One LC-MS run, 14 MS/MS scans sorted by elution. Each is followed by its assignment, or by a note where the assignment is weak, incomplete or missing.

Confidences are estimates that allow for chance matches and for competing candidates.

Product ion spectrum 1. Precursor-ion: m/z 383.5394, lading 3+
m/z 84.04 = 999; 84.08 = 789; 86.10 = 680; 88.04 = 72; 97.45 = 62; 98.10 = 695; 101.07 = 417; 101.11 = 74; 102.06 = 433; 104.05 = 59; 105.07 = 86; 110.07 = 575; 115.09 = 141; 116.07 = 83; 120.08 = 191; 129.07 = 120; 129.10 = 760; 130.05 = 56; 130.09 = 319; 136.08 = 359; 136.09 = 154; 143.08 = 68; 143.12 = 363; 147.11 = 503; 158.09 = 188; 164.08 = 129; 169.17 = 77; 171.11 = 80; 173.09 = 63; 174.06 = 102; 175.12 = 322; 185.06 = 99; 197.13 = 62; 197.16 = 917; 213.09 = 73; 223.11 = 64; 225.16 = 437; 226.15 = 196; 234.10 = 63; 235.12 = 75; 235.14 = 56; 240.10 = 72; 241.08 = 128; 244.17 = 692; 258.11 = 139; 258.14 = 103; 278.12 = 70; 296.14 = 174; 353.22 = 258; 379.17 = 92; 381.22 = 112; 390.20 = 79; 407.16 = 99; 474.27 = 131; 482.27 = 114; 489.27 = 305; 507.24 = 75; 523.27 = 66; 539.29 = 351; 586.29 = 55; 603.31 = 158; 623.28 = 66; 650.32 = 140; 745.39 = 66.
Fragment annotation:
* 147.11 = y(1)+
* 244.17 = y(2)+
* 381.22 = y(3)+
* 539.29 = y(5)+
* 225.16 = b(2)+
* 353.22 = b(3)+
* 129.10 = y(1)-H2O+
* 130.09 = y(1)-NH3+
* 226.15 = y(2)-H2O+
* 98.10 = a(1)+
* 197.16 = a(2)+
* 296.14 = int. GTH
* 84.04 = imm E-H2O
* 84.08 = imm K-NH3
* 101.07 = imm Q
* 101.11 = imm K
* 102.06 = imm E
* 110.07 = imm H
Top candidate: (+26)-VVQEQGTHPK
Reliability: 85%

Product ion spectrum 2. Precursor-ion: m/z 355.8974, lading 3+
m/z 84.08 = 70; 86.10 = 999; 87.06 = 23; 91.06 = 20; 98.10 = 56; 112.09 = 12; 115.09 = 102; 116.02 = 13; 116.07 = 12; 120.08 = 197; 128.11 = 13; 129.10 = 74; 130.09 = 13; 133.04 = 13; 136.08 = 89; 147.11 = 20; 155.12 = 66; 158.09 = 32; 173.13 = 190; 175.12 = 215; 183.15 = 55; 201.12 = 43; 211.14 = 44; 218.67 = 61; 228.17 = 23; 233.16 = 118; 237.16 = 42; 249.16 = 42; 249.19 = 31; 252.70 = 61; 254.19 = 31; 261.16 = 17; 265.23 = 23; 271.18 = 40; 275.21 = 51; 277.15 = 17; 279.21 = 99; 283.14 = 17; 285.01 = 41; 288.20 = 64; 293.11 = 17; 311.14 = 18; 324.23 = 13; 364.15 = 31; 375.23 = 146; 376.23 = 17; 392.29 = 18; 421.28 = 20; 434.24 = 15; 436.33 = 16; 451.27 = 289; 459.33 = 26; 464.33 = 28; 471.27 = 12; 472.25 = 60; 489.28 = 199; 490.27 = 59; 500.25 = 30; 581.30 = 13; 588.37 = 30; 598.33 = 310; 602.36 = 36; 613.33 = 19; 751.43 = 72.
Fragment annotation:
* 175.12 = y(1)+
* 288.20 = y(2)+
* 375.23 = y(3)+
* 489.28 = y(4)+
* 602.36 = y(5)+
* 254.19 = b(2)+
* 464.33 = b(4)+
* 158.09 = y(1)-NH3+
* 271.18 = y(2)-NH3+
* 471.27 = y(4)-H2O+
* 472.25 = y(4)-NH3+
* 237.16 = b(2)-NH3+
* 98.10 = a(1)+
* 436.33 = a(4)+
* 173.13 = int. SI-CO
* 183.15 = int. PL-CO
* 201.12 = int. SI
* 211.14 = int. PL
* 324.23 = int. PLL
* 84.08 = imm K-NH3
* 86.10 = imm L/I
* 87.06 = imm N
* 112.09 = imm R-NH3
Top candidate: (+26)-VKPLLNSIR
Reliability: 85%

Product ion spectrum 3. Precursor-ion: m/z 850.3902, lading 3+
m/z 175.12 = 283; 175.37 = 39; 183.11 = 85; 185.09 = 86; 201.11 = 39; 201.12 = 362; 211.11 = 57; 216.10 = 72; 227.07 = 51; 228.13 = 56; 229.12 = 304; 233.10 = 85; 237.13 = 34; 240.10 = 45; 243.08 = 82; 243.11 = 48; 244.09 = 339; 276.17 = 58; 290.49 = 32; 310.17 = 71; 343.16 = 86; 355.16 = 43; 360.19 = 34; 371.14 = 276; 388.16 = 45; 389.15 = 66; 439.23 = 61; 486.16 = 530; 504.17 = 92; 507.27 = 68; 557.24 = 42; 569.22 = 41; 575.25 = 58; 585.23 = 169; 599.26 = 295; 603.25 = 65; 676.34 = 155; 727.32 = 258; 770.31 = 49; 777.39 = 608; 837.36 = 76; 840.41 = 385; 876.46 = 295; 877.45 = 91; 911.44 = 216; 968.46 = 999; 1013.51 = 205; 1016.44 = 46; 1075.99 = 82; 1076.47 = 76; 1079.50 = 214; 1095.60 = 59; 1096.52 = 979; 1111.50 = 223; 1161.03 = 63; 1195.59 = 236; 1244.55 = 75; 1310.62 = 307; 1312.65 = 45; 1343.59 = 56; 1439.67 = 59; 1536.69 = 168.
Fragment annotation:
* 175.12 = y(1)+
* 676.34 = y(5)+
* 777.39 = y(6)+
* 876.46 = y(7)+
* 1013.51 = y(8)+
* 507.27 = y(8)++
* 1075.99 = y(18)++
* 1111.50 = y(19)++
* 1161.03 = y(20)++
* 229.12 = b(2)+
* 1244.55 = b(12)+
* 837.36 = b(15)++
* 211.11 = b(2)-H2O+
* 310.17 = b(3)-H2O+
* 201.12 = a(2)+
* 216.10 = int. AGS
* 228.13 = int. VAG
Top candidate: EVVAGSHELGQDYEHVTMLQER, carrying a sodium ion in place of a proton (+21.982 Da) at an undetermined site
Reliability: 40%

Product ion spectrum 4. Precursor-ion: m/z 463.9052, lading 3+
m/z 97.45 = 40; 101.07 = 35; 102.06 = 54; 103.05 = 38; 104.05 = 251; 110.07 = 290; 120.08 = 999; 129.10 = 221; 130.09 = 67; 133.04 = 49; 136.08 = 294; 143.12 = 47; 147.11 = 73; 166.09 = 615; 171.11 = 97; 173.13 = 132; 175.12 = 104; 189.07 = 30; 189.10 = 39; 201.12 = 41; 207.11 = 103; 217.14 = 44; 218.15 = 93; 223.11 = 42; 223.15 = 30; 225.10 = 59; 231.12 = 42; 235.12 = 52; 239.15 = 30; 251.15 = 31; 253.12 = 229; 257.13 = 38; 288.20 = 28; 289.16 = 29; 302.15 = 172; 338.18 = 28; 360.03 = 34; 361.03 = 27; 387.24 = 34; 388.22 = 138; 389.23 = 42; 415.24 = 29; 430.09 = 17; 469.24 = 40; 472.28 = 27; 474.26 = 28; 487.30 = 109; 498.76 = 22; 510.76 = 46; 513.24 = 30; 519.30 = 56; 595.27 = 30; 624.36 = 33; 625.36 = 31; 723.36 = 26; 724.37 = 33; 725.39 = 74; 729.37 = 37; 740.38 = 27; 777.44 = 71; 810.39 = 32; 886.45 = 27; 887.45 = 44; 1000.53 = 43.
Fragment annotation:
* 166.09 = y(1)+
* 253.12 = y(2)+
* 171.11 = b(2)+
* 302.15 = b(3)+
* 415.24 = b(4)+
* 777.44 = b(7)+
* 469.24 = b(8)++
* 510.76 = b(9)-H2O++
* 143.12 = a(2)+
* 387.24 = a(4)+
* 173.13 = int. TV-CO
* 189.07 = int. GM
* 201.12 = int. TV
* 235.12 = int. PH
* 595.27 = int. PHC(cam)TV
* 104.05 = imm M
* 110.07 = imm H
* 120.08 = imm F
* 133.04 = imm C(cam)
Top candidate: LGMLKPHC(cam)TVSF
Reliability: 99%

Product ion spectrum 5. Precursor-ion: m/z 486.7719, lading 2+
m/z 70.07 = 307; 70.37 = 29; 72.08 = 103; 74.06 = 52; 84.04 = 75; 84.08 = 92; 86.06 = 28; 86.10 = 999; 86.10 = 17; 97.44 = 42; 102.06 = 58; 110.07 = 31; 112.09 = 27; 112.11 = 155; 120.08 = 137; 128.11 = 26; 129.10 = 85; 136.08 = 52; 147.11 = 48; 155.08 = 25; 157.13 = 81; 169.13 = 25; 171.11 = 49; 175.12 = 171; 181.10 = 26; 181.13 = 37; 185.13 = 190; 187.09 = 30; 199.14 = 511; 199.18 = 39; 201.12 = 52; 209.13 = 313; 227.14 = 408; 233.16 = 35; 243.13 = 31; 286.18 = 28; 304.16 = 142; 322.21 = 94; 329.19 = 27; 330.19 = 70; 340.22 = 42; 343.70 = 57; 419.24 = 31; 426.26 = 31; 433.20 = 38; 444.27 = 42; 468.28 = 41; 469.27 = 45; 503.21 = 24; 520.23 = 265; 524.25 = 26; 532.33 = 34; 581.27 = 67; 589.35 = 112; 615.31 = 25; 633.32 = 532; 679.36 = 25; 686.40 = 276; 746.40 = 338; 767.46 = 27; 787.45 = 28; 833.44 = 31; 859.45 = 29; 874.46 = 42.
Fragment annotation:
* 175.12 = y(1)+
* 304.16 = y(2)+
* 433.20 = y(3)+
* 520.23 = y(4)+
* 633.32 = y(5)+
* 746.40 = y(6)+
* 833.44 = y(7)+
* 227.14 = b(2)+
* 340.22 = b(3)+
* 503.21 = y(4)-NH3+
* 615.31 = y(5)-H2O+
* 209.13 = b(2)-H2O+
* 322.21 = b(3)-H2O+
* 112.11 = a(1)+
* 199.14 = a(2)+
* 201.12 = int. SI
* 84.04 = imm E-H2O
* 86.10 = imm L/I
* 102.06 = imm E
* 112.09 = imm R-NH3
Top candidate: (+26)-LSILSEER
Reliability: 85%

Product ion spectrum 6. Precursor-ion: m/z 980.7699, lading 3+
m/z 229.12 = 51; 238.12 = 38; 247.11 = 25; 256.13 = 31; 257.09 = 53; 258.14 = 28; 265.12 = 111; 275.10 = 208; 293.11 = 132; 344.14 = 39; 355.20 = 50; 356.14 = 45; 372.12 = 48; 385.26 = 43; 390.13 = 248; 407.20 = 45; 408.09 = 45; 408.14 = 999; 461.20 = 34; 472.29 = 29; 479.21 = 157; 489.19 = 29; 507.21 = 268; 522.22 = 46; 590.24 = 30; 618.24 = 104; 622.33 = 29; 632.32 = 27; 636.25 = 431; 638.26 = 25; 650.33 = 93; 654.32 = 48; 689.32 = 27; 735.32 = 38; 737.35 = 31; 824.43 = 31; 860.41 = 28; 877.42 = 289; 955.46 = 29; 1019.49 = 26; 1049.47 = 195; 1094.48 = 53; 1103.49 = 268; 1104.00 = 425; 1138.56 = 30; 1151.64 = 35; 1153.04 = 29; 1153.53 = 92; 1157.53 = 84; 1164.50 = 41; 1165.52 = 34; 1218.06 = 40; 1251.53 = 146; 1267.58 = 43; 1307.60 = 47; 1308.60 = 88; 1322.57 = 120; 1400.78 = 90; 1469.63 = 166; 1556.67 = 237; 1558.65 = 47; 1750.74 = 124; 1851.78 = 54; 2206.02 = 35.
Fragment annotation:
* 385.26 = y(3)+
* 472.29 = y(4)+
* 632.32 = y(5)+
* 877.42 = y(8)+
* 1049.47 = y(10)+
* 1164.50 = y(11)+
* 1251.53 = y(12)+
* 1322.57 = y(13)+
* 1469.63 = y(14)+
* 1556.67 = y(15)+
* 1750.74 = y(17)+
* 1851.78 = y(18)+
* 1103.49 = y(22)++
* 1153.04 = y(23)++
* 293.11 = b(2)+
* 408.14 = b(3)+
* 507.21 = b(4)+
* 636.25 = b(5)+
* 735.32 = b(6)+
* 1094.48 = y(22)-H2O++
* 275.10 = b(2)-H2O+
* 390.13 = b(3)-H2O+
* 489.19 = b(4)-H2O+
* 618.24 = b(5)-H2O+
* 265.12 = a(2)+
* 479.21 = a(4)+
* 229.12 = int. VE
* 238.12 = int. PAS-H2O
* 256.13 = int. PAS
* 258.14 = int. ASV
* 355.20 = int. VPAS
* 1104.00 = y(22)++ 13C
Top candidate: (ac)-YSDVEVPASVTGHSFASDGDSGTC(cam)SPLR
Reliability: 90%

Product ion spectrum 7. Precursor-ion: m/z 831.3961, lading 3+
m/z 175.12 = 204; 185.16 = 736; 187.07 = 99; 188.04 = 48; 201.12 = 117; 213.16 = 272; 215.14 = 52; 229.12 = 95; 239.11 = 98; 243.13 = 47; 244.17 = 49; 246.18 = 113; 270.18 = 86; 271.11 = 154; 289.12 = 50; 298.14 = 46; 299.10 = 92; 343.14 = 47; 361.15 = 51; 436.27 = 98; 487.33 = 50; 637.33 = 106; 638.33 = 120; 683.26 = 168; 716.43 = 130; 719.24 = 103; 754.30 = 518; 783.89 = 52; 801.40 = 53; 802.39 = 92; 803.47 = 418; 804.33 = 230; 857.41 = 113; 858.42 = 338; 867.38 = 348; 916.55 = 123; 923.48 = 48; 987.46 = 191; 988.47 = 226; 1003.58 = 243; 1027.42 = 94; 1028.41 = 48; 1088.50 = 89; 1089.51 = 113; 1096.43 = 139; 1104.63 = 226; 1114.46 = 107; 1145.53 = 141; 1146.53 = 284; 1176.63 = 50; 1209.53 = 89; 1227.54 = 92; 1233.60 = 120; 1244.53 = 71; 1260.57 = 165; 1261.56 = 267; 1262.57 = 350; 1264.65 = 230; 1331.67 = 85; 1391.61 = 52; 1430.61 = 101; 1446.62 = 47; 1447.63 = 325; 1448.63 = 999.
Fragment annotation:
* 246.18 = y(2)+
* 487.33 = y(4)+
* 244.17 = y(4)++
* 716.43 = y(6)+
* 803.47 = y(7)+
* 916.55 = y(8)+
* 1003.58 = y(9)+
* 1104.63 = y(10)+
* 1264.65 = y(11)+
* 239.11 = b(2)+
* 683.26 = b(6)+
* 754.30 = b(7)+
* 867.38 = b(8)+
* 1027.42 = b(9)+
* 1114.46 = b(10)+
* 1227.54 = b(11)+
* 1096.43 = b(10)-H2O+
* 1209.53 = b(11)-H2O+
* 361.15 = int. IC(cam)S
Top candidate: THEDAEAIC(cam)SLC(cam)TSLSTQQIVK as its M+1 isotope
Reliability: 99%

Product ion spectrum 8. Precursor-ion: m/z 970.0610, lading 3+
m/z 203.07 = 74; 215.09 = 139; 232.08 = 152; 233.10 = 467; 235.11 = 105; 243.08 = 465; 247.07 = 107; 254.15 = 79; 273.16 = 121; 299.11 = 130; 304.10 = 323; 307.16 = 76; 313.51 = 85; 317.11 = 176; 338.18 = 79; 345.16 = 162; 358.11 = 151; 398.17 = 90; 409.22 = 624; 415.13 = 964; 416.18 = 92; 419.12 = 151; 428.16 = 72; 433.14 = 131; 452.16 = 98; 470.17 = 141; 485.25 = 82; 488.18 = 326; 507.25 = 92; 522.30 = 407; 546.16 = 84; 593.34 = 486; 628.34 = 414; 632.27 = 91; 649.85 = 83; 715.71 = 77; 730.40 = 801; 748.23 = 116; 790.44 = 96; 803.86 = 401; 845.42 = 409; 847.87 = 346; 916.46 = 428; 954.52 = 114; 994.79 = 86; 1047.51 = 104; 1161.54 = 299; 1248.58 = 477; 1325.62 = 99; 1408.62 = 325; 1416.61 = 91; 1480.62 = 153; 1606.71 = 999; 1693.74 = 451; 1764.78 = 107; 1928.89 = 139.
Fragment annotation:
* 409.22 = y(3)+
* 522.30 = y(4)+
* 593.34 = y(5)+
* 730.40 = y(6)+
* 845.42 = y(7)+
* 916.46 = y(8)+
* 1047.51 = y(9)+
* 1161.54 = y(10)+
* 1248.58 = y(11)+
* 1408.62 = y(12)+
* 1606.71 = y(14)+
* 803.86 = y(14)++
* 1693.74 = y(15)+
* 1764.78 = y(16)+
* 433.14 = b(4)+
* 243.08 = b(2)-H2O+
* 358.11 = b(3)-H2O+
* 415.13 = b(4)-H2O+
* 748.23 = b(7)-H2O+
* 233.10 = a(2)+
* 203.07 = int. DS
* 235.11 = int. YA
* 247.07 = int. MD
* 304.10 = int. MDG
* 317.11 = int. DSGG
* 419.12 = int. DGMD
Top candidate: EMDGMDSGGVYASPTC(cam)SNMADHALSFR as its M+2 isotope
Reliability: 90%

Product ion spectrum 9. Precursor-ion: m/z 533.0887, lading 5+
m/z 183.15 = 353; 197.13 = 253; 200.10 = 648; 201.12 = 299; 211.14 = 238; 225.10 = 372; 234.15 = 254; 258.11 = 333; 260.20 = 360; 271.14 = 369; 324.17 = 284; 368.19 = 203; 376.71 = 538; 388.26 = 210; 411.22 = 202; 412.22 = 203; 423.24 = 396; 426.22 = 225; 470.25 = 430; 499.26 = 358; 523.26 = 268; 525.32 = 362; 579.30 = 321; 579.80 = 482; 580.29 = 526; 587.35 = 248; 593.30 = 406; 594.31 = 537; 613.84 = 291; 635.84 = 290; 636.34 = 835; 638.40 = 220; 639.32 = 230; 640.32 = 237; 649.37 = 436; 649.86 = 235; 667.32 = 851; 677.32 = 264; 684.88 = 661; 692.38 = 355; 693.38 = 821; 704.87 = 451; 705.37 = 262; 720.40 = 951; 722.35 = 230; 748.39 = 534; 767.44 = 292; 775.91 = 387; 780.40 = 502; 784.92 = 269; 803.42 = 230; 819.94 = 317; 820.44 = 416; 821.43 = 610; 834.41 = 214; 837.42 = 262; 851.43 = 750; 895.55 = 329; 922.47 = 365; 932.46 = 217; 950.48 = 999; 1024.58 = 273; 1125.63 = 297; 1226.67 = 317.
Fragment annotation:
* 260.20 = y(2)+
* 388.26 = y(3)+
* 525.32 = y(4)+
* 638.40 = y(5)+
* 767.44 = y(6)+
* 895.55 = y(7)+
* 1024.58 = y(8)+
* 1125.63 = y(9)+
* 1226.67 = y(10)+
* 613.84 = y(10)++
* 649.37 = y(11)++
* 684.88 = y(12)++
* 720.40 = y(13)++
* 819.94 = y(15)++
* 837.42 = b(8)+
* 775.91 = y(14)-NH3++
* 705.37 = b(7)-H2O+
* 271.14 = int. AAQ
* 820.44 = y(15)++ 13C
Top candidate: GISLSHQNLAAQAAATTEKELHQLK as its M+2 isotope
Reliability: 80%
Could also be: GISLSHQNLAAQ(deam)AAATTEKELHQLK as its M+1 isotope (confidence 15%)
Either deamidation, or the instrument picked a heavier isotope.

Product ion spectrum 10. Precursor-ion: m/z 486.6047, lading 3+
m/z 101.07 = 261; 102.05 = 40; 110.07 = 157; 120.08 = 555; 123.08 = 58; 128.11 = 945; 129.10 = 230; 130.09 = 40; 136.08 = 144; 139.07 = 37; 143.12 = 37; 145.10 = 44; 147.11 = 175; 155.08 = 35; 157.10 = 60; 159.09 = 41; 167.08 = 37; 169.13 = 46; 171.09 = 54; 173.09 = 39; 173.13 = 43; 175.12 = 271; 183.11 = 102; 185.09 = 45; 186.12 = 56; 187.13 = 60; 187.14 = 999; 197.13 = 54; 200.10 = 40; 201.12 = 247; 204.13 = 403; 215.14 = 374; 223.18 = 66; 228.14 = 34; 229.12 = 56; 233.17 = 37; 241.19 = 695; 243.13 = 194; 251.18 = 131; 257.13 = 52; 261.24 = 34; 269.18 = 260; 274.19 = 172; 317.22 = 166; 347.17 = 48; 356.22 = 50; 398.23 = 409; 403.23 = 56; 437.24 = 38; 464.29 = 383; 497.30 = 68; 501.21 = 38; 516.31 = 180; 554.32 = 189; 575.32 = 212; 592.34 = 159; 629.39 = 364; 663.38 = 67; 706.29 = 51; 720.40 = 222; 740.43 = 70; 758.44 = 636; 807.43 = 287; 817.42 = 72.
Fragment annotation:
* 147.11 = y(1)+
* 204.13 = y(2)+
* 317.22 = y(3)+
* 464.29 = y(4)+
* 592.34 = y(5)+
* 663.38 = y(6)+
* 720.40 = y(7)+
* 807.43 = y(8)+
* 269.18 = b(2)+
* 398.23 = b(3)+
* 497.30 = b(4)+
* 554.32 = b(5)+
* 129.10 = y(1)-H2O+
* 130.09 = y(1)-NH3+
* 186.12 = y(2)-H2O+
* 575.32 = y(5)-NH3+
* 251.18 = b(2)-H2O+
* 128.11 = a(1)+
* 241.19 = a(2)+
* 155.08 = int. GP
* 157.10 = int. VG
* 167.08 = int. PS-H2O
* 185.09 = int. PS
* 200.10 = int. AQ
* 201.12 = int. EV-CO
* 215.14 = int. IE-CO
* 229.12 = int. EV
* 243.13 = int. IE
* 257.13 = int. GAQ
* 347.17 = int. AQF
* 101.07 = imm Q
* 102.05 = imm E
* 120.08 = imm F
Top candidate: (ac)-LIEVGPSGAQFLGK
Reliability: 85%

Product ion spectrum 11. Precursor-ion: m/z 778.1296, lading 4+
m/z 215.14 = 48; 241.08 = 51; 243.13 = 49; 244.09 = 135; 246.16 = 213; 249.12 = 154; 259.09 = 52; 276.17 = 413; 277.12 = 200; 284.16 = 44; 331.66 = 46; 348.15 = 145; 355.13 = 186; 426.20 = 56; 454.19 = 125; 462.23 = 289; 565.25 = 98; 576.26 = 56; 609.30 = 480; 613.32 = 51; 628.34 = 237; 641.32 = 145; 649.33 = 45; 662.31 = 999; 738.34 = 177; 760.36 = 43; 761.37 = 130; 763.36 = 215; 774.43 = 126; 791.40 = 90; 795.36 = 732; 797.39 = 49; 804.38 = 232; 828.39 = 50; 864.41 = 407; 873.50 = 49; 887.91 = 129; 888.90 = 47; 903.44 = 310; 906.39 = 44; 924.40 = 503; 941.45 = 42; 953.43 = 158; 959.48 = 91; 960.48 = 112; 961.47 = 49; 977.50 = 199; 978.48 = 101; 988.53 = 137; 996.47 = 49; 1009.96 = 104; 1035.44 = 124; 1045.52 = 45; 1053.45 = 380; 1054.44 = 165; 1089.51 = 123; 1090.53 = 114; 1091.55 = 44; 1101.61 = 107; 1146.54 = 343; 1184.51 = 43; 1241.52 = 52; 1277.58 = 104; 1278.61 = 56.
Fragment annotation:
* 276.17 = y(2)+
* 565.25 = y(5)+
* 662.31 = y(6)+
* 331.66 = y(6)++
* 763.36 = y(7)+
* 864.41 = y(8)+
* 977.50 = y(9)+
* 277.12 = b(2)+
* 348.15 = b(3)+
* 576.26 = b(5)+
* 887.91 = b(15)++
* 953.43 = b(16)++
* 1009.96 = b(17)++
* 959.48 = y(9)-H2O+
* 249.12 = a(2)+
* 960.48 = y(9)-H2O+ 13C
Top candidate: FEALDIEKAEHM(ox)ETNMLILTTPSSDTR as its M+1 isotope
Reliability: 80%
Could also be: FEALDIEKAEHMETNM(ox)LILTTPSSDTR as its M+1 isotope (confidence 10%)
The site of the modification is ambiguous.

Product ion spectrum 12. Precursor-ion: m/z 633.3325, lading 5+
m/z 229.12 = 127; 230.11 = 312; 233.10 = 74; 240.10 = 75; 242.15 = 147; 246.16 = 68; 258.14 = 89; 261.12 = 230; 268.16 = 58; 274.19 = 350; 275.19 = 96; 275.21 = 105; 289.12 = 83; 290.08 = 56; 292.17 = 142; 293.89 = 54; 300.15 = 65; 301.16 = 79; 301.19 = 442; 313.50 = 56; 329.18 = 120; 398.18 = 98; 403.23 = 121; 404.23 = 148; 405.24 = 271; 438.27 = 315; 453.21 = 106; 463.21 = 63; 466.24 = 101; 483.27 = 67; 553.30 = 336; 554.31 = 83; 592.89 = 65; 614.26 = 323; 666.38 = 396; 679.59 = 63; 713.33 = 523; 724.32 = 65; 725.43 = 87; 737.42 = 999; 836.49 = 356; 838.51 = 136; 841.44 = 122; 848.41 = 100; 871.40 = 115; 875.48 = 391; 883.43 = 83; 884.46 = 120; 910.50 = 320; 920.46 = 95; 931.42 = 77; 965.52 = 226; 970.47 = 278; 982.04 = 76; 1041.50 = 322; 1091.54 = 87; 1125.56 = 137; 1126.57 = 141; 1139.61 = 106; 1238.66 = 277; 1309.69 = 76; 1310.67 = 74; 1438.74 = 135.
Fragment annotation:
* 275.21 = y(2)+
* 438.27 = y(3)+
* 553.30 = y(4)+
* 666.38 = y(5)+
* 737.42 = y(6)+
* 836.49 = y(7)+
* 965.52 = y(8)+
* 483.27 = y(8)++
* 1125.56 = y(9)+
* 1238.66 = y(10)+
* 1309.69 = y(11)+
* 1438.74 = y(12)+
* 982.04 = y(17)++
* 1139.61 = y(20)++
* 230.11 = b(3)+
* 258.14 = int. SGI
* 300.15 = int. EVA
* 329.18 = int. KEA
* 398.18 = int. PYH
* 453.21 = int. HSEV
* 614.26 = int. PYHSE
* 713.33 = int. PYHSEV
* 1126.57 = y(9)+ 13C
Top candidate: SAASGIPYHSEVPVSLKEAIC(cam)EVALDYKK as its M+1 isotope
Reliability: 99%

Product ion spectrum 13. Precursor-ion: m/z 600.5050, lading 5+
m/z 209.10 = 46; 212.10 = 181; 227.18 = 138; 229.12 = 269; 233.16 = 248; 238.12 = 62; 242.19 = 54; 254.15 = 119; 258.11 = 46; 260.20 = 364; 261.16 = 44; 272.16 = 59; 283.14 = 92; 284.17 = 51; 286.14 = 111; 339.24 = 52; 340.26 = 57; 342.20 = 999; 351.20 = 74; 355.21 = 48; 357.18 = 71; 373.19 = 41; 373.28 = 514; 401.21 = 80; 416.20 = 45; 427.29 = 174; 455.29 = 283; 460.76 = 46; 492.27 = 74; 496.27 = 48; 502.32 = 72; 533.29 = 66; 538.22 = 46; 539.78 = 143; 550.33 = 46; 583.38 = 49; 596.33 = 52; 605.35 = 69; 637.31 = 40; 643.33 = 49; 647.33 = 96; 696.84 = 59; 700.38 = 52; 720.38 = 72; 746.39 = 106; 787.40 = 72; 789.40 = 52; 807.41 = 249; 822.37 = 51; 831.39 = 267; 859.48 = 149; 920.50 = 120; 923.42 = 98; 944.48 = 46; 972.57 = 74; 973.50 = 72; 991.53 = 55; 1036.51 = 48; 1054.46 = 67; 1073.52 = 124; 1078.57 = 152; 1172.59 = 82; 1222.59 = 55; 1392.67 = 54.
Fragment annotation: no assignments
Top candidate: no confident match

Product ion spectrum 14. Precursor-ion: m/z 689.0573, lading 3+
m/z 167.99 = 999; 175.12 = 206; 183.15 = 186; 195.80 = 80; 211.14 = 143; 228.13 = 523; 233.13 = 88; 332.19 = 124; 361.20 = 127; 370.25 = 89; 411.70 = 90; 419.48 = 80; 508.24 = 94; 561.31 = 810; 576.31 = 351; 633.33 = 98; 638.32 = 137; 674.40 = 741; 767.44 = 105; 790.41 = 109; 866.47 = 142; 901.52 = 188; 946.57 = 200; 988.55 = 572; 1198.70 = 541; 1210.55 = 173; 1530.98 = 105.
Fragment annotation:
* 175.12 = y(1)+
* 361.20 = y(2)+
* 561.31 = y(4)+
* 674.40 = y(5)+
* 901.52 = y(7)+
* 988.55 = y(8)+
* 1198.70 = y(10)+
* 228.13 = b(3)+
* 866.47 = b(11)+
* 638.32 = b(9)-H2O+
* 183.15 = int. PL-CO
* 211.14 = int. PL
Top candidate: GGILGGGSGPLPLSNLLSIWR as its M+1 isotope
Reliability: 90%

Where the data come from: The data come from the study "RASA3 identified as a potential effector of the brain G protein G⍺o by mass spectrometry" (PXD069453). The sample under study is from Mus musculus. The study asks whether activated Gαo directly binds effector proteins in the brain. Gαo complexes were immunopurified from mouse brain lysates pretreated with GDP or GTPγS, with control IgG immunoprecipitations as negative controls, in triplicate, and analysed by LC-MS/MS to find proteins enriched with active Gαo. The sample: material: whole brain lysate immunoprecipitate; treatment: control IgG IP; extract: gel plug in-gel tryptic digest. The proteins had been digested by trypsin. Recorded with HCD fragmentation (instrument: Q Exactive Plus).